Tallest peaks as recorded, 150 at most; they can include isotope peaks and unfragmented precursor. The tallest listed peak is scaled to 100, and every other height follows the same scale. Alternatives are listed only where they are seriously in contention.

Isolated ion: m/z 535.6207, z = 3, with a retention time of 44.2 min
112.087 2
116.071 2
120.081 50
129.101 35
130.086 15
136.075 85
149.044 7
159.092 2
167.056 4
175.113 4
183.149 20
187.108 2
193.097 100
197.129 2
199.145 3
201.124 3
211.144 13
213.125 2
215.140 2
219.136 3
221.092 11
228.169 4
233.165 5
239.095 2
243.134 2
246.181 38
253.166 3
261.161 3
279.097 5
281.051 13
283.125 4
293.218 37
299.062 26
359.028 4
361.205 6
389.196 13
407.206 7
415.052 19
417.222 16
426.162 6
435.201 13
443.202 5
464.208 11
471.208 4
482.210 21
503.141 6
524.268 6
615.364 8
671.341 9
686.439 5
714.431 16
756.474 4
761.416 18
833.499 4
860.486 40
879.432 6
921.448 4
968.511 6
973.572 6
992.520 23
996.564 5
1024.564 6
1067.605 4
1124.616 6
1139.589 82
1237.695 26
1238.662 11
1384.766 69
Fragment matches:
246.181: y2
361.205: y3
524.268: y4
671.341: y5
968.511: y8
1124.616: y9
1237.695: y10
1384.766: y11
221.092: b2
130.086: y1-NH3
228.169: y2-H2O
193.097: a2
201.124: TV internal
233.165: FI-CO internal
261.161: FI internal
279.097: YD internal
112.087: Imm-R-NH3
120.081: Imm-F
136.075: Imm-Y
Ranked matches:
* GYFIRPTVFYDVK, 0.99
Elemental formula: C79H113N17O19
Precursor error: +0.3 ppm
Matched intensity: 45%
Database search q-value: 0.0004
Precursor neutral mass: 1603.840 Da
Residues the ladder does not order: G1-Y2, P6-V8, V12-K13

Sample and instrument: Protein cleavage by trypsin.